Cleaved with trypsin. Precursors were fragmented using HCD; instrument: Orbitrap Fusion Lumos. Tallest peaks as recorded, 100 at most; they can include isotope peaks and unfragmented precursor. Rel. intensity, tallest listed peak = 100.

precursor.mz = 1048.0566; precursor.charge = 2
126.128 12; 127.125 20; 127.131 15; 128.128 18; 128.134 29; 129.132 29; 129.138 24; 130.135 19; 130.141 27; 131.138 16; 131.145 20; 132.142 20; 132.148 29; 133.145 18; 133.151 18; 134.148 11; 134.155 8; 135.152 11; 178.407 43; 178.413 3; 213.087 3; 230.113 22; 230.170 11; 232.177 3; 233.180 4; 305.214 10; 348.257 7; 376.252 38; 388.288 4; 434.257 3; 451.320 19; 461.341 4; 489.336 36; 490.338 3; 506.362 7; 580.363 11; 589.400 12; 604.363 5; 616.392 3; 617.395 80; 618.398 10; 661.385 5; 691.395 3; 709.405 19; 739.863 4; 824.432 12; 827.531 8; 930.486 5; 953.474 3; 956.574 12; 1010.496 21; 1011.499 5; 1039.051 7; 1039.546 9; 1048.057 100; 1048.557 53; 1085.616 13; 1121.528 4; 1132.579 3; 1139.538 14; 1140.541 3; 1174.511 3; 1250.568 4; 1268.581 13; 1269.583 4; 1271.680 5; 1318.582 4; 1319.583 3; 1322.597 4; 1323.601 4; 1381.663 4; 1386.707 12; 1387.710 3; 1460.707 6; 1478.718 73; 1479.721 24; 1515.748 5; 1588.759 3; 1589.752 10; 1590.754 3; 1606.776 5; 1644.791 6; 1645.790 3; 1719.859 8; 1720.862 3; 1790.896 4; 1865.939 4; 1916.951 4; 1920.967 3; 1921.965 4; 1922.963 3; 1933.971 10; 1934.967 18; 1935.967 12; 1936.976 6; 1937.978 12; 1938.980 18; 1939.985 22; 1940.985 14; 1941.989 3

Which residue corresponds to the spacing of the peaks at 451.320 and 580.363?
A residue mass of 129.043, that of glutamate (E), matches the observed gap of 129.043.

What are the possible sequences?
[+304.2071]-ALQPLEEGEDEEK[+304.2071]
Probability: 99%

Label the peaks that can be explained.
451.320 (y(1)); 580.363 (y(2)); 709.405 (y(3)); 824.432 (y(4)); 953.474 (y(5)); 1010.496 (y(6)); 1139.538 (y(7)); 1268.581 (y(8)); 1381.663 (y(9)); 1478.718 (y(10)); 739.863 (y(10)^2); 1606.776 (y(11)); 1719.859 (y(12)); 376.252 (b(1)); 489.336 (b(2)); 617.395 (b(3)); 827.531 (b(5)); 956.574 (b(6)); 1085.616 (b(7)); 1271.680 (b(9)); 1386.707 (b(10)); 1515.748 (b(11)); 1644.791 (b(12)); 691.395 (y(3)-18); 1121.528 (y(7)-18); 1250.568 (y(8)-18); 1460.707 (y(10)-18); 1588.759 (y(11)-18); 1589.752 (y(11)-17); 348.257 (a(1)); 461.341 (a(2)); 589.400 (a(3)); 1039.051 (p-18^2); 1048.057 (p^2); 305.214 (tag ion); 126.128 (tag reporter); 127.125 (tag reporter); 127.131 (tag reporter); 128.128 (tag reporter); 128.134 (tag reporter); 129.132 (tag reporter); 129.138 (tag reporter); 130.135 (tag reporter); 130.141 (tag reporter); 131.138 (tag reporter); 131.145 (tag reporter); 132.142 (tag reporter); 132.148 (tag reporter); 133.145 (tag reporter); 133.151 (tag reporter); 134.148 (tag reporter); 134.155 (tag reporter); 135.152 (tag reporter); 490.338 (b(2) M+1); 618.398 (b(3) M+1); 1011.499 (y(6) M+1); 1039.546 (p-18^2 M+1); 1048.557 (p^2 M+1); 1140.541 (y(7) M+1); 1269.583 (y(8) M+1); 1387.710 (b(10) M+1); 1479.721 (y(10) M+1); 1590.754 (y(11)-17 M+1); 1645.790 (b(12) M+1); 1720.862 (y(12) M+1)